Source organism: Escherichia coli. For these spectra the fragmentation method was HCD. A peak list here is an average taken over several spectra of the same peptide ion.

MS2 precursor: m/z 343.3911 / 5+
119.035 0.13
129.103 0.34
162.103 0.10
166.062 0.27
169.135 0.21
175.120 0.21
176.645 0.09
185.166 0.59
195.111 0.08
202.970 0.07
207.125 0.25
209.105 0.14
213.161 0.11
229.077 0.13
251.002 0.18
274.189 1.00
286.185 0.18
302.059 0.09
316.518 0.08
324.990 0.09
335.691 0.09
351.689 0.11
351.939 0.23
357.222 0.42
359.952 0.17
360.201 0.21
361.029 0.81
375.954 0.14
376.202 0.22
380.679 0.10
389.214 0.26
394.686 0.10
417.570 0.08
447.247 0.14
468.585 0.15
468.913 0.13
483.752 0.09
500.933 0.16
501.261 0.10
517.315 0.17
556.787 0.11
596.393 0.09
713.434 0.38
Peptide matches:
- LVPHATM(ox)PHPVKDVR, near certain, 99%
Modified residues: oxidation on M7 | Chemical formula: C76H125N23O20S | Calculated mass: 1711.9192 Da | Intensity explained: 45%
Fragment assignments: y2 (274.19) | a2 (185.17) | y6²⁺ (357.22) | y6 (713.43) | y3 (389.21) | y1 (175.12) | y4 (517.32) | y13³⁺ (500.93) | y12³⁺ (468.59) | HA internal (209.11) | y12³⁺+i (468.91) | b2 (213.16) | y13³⁺+i (501.26) | y8³⁺ (316.52) | y3²⁺ (195.11)